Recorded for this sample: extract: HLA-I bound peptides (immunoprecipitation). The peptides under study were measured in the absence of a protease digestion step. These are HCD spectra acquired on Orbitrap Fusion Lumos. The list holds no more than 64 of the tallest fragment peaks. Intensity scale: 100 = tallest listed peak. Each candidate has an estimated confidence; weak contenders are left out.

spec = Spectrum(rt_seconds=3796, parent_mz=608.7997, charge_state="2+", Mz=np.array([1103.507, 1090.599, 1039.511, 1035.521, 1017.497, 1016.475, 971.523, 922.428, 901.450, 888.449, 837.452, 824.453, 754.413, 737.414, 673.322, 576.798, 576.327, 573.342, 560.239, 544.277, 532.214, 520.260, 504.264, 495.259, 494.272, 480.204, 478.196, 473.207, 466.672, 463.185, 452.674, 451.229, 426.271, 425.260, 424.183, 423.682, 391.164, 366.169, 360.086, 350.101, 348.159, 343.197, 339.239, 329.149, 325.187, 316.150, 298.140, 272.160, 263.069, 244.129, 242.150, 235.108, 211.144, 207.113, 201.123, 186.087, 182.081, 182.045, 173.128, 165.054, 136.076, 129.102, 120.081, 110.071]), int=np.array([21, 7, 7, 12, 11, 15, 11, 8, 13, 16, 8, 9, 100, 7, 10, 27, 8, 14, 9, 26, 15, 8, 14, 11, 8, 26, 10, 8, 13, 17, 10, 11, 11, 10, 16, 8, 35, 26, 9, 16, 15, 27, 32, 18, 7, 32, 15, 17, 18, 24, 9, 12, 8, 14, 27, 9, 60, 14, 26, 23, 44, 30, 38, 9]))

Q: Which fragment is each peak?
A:
120.081  imm F
136.076  imm Y
173.128  a2
182.081  y1
201.123  b2
207.113  internal-SF-CO
211.144  internal-PL
235.108  internal-SF
263.069  internal-DM(+15.99)
298.140  b3-H2O
316.150  b3
329.149  y2
339.239  internal-PLK
350.101  internal-SDM(+15.99)
426.271  internal-PLKS
451.229  y7++
463.185  b4
473.207  internal-DM(+15.99)PL
544.277  y4
560.239  b5
573.342  internal-PLKSF
576.798  precursor-CH4SO++
673.322  b6
737.414  b7-CH4SO
754.413  y6
824.453  b8-CH4SO
837.452  y7-CH4SO
888.449  b8
901.450  y7
971.523  b9-CH4SO
1016.475  y8
1035.521  b9
1039.511  y9-CH4SO
1103.507  y9

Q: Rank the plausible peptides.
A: LSDM(+15.99)PLKSFY, confident